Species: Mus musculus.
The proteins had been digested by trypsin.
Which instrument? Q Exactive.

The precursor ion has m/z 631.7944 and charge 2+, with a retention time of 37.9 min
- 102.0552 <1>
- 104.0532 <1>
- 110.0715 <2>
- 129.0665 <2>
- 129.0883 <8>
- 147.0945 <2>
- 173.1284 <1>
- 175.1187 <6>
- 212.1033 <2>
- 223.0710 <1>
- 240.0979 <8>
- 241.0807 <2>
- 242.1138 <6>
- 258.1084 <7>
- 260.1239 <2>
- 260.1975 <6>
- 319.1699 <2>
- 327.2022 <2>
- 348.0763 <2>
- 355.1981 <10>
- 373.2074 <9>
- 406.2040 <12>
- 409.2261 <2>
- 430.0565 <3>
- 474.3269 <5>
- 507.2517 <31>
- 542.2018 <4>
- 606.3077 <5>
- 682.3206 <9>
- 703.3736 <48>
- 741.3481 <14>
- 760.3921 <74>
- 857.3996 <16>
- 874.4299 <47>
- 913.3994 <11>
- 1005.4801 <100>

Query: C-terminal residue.
Arginine, symbol R.

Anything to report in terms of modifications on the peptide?
No, nothing to report.

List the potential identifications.
  EQMNGPVTSGSR (secure, 99%)

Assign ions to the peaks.
mz,ion
175.1187,y1
319.1699,y3
406.2040,y4
507.2517,y5
703.3736,y7
760.3921,y8
874.4299,y9
1005.4801,y10
258.1084,b2
240.0979,b2-H2O
241.0807,b2-NH3
542.2018,b5-H2O
102.0552,a1
355.1981,internal GPVT
104.0532,M immonium

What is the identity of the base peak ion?
What appears at m/z 1005.4801 is y10, namely the last 10 residues (MNGPVTSGSR), charge 1+.

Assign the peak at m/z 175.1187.
The m/z 175.1187 peak is y1, meaning the last residue (R), charge 1+.

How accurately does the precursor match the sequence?
m/z calculated: 631.7933. Resulting error: +1.7 ppm.

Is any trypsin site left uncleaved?
No site was missed.